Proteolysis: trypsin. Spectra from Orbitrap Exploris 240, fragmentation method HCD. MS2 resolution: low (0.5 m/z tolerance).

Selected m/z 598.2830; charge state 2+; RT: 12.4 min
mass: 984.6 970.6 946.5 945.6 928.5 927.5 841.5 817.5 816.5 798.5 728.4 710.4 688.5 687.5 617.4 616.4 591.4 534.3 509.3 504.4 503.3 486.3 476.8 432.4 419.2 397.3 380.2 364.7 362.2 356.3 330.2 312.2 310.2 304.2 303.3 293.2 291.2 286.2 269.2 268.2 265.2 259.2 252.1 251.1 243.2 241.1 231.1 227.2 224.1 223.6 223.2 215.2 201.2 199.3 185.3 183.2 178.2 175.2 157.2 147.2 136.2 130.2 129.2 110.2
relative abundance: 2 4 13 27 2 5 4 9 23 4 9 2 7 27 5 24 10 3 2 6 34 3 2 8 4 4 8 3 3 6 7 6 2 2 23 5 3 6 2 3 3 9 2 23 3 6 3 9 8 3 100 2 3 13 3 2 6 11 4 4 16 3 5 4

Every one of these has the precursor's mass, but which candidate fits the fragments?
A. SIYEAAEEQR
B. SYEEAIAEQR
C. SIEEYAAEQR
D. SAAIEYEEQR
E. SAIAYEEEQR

Option B, SYEEAIAEQR.

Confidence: very strong
Fragment matches:
ion	m/z
immonium Y	136.2
y1-H2O	157.2
y1	175.2
a2	223.2
b2	251.1
y2-NH3	286.2
y2	303.3
b3-H2O	362.2
b3	380.2
y3	432.4
y4-NH3	486.3
y4	503.3
y4 isotope	504.4
b4	509.3
y5	616.4
y5 isotope	617.4
y6	687.5
y6 isotope	688.5
y7-H2O	798.5
y7	816.5
y7 isotope	817.5
y8-H2O	927.5
y8	945.6
y8 isotope	946.5